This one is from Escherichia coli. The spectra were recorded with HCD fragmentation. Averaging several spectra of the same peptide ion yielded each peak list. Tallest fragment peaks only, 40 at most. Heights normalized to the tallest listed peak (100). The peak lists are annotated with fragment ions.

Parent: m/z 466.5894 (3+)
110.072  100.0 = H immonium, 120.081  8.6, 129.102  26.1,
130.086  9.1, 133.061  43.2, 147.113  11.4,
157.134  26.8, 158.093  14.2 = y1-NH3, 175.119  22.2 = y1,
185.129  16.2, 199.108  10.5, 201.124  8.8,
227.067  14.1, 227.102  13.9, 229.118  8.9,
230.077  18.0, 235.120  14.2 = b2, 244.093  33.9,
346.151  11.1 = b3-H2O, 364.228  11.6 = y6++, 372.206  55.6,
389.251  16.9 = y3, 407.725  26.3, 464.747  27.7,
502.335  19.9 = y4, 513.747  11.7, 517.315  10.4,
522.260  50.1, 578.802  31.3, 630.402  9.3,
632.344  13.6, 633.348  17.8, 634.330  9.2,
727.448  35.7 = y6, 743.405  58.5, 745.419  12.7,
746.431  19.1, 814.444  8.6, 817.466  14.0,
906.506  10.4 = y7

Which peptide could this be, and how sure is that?
HPEKY(+15.99)PQLTIR, 99%

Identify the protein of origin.
Autonomous glycyl radical cofactor (grcA, P68066), residues 89 to 99.

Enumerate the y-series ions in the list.
y1, y3, y4, y6 and y7.

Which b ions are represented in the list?
b2.

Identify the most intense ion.
m/z 110.072 corresponds to H immonium, i.e. the immonium ion of histidine.